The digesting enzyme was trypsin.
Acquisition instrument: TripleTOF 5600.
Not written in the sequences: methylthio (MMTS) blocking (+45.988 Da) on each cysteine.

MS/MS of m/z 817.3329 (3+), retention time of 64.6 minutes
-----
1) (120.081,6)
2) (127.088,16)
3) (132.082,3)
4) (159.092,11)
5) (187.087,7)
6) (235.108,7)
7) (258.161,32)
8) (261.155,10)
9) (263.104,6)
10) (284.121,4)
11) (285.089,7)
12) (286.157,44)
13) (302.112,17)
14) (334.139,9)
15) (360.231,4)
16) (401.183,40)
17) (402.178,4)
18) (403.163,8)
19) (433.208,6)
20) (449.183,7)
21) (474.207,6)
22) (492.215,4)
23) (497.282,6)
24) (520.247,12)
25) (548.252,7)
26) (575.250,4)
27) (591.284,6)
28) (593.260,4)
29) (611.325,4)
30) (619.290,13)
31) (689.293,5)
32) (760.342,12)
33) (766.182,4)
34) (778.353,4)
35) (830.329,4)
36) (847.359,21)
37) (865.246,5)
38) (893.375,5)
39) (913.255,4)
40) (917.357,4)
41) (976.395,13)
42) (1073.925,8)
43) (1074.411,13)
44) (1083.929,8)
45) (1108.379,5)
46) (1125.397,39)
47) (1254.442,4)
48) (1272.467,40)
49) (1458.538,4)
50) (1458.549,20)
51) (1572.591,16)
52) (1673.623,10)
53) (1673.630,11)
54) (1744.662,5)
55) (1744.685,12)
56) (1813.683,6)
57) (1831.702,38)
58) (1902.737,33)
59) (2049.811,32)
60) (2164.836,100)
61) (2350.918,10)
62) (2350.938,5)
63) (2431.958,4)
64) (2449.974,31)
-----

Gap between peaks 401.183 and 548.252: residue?
The residue mass of phenylalanine (F) is 147.068, which matches the gap of 147.069.

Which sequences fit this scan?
{"VWDFASATNWFCESCNHVNK": 0.99}

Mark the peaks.
y(2) = 261.155, y(3) = 360.231, y(4) = 497.282, y(5) = 611.325, y(7) = 847.359, y(8) = 976.395, y(9) = 1125.397, y(10) = 1272.467, y(11) = 1458.538, y(12) = 1572.591, y(13) = 1673.630, y(14) = 1744.662, y(15) = 1831.702, y(16) = 1902.737, y(17) = 2049.811, y(18) = 2164.836, y(19) = 2350.918, b(2) = 286.157, b(3) = 401.183, b(4) = 548.252, b(5) = 619.290, y(7)-NH3 = 830.329, y(9)-NH3 = 1108.379, y(10)-H2O = 1254.442, y(15)-H2O = 1813.683, y(18)-H2O^2 = 1073.925, y(18)-NH3^2 = 1074.411, a(2) = 258.161, precursor = 2449.974, int. DF-CO = 235.108, int. DF = 263.104, int. WD = 302.112, int. DFA = 334.139, int. TNW = 402.178, int. WDF = 449.183, imm(F) = 120.081, imm(W) = 159.092

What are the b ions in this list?
b2, b3, b4 and b5.

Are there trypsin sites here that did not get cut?
No site was missed.

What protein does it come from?
RanBP2-type domain-containing protein (Tb10.70.6720, Q38CA6), residues 374 to 393.

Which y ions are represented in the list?
y2, y3, y4, y5, y7, y8, y9, y10, y11, y12, y13, y14, y15, y16, y17, y18 and y19.